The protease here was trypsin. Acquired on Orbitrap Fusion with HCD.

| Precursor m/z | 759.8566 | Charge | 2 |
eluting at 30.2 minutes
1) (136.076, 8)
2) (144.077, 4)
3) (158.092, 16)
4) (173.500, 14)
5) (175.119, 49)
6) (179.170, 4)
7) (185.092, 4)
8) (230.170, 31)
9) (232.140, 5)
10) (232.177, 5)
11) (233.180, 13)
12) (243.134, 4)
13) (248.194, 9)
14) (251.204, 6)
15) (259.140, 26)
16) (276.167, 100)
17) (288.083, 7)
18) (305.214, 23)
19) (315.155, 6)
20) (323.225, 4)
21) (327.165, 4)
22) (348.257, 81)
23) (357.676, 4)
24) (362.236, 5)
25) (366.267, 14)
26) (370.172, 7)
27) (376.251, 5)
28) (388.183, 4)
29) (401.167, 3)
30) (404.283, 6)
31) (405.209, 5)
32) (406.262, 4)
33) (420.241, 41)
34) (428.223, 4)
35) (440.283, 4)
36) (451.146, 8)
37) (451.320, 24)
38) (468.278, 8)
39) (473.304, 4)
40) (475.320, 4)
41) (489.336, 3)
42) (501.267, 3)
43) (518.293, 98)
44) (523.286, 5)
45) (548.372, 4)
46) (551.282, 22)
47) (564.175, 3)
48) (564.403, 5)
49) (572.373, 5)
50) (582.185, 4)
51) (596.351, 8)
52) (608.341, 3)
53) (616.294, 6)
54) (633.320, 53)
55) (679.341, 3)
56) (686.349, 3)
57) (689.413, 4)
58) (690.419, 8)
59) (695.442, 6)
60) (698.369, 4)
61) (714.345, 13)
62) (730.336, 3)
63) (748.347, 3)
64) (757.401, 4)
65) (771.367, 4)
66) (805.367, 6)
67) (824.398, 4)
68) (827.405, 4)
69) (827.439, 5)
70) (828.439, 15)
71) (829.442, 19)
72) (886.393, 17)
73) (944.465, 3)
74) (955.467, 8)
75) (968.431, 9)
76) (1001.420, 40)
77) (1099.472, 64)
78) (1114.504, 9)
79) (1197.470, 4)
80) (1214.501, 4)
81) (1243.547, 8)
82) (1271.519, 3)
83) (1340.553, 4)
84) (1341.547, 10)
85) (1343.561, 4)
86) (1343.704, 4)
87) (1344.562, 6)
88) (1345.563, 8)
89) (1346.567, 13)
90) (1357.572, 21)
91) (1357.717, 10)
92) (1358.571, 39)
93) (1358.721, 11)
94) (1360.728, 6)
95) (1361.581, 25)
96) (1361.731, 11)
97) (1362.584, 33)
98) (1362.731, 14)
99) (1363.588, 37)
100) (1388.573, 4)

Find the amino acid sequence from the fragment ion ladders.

Charge 2+ and m/z 759.8566 put the neutral mass of the precursor at 1517.699 Da.

y ions in order from the C-terminus, measured from water plus a proton (19.018):
y1 175.119: +156.101 = R
y2 276.167: +101.048 = T
y3 405.209: +129.042 = E
y4 518.293: +113.084 = L/I
y5 633.320: +115.027 = D
y6 748.347: +115.027 = D
y7 805.367: +57.020 = G
y8 968.431: +163.064 = Y
y9 1099.472: +131.041 = M
Remainder from the last y ion to MH+: 419.23 = D with the terminal +304.21

b ions, from the N-terminus, starting at a proton (1.007):
b1 420.241: +419.234 = D with the terminal +304.21
b2 551.282: +131.041 = M
b3 714.345: +163.063 = Y
b4 771.367: +57.022 = G
b5 886.393: +115.026 = D
b6 1001.420: +115.027 = D
b7 1114.504: +113.084 = L/I
b8 1243.547: +129.043 = E
Subtracting water and the last b ion from MH+: 257.15 = a mass that would fit R + T

The spectrum is assigned to [+304.2071]-DMYGDDLETR, calculated mass 1517.699 Da. The ladders do not distinguish L from I.

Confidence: 99%
Ions assigned:
276.167  y2
518.293  y4
1099.472  y9
633.320  y5
175.119  y1
420.241  b1
1001.420  b6
259.140  y2-17
305.214  tag ion
551.282  b2
886.393  b5
158.092  y1-17
714.345  b3
968.431  y8
1114.504  b7
451.146  int. YGDD
136.076  immonium Y
1243.547  b8
288.083  int. GDD
616.294  y5-17
805.367  y7
405.209  y3
523.286  a2
388.183  y3-17
771.367  b4
243.134  int. LE
501.267  y4-17
686.349  a3
748.347  y6
401.167  int. GDDL
730.336  y6-18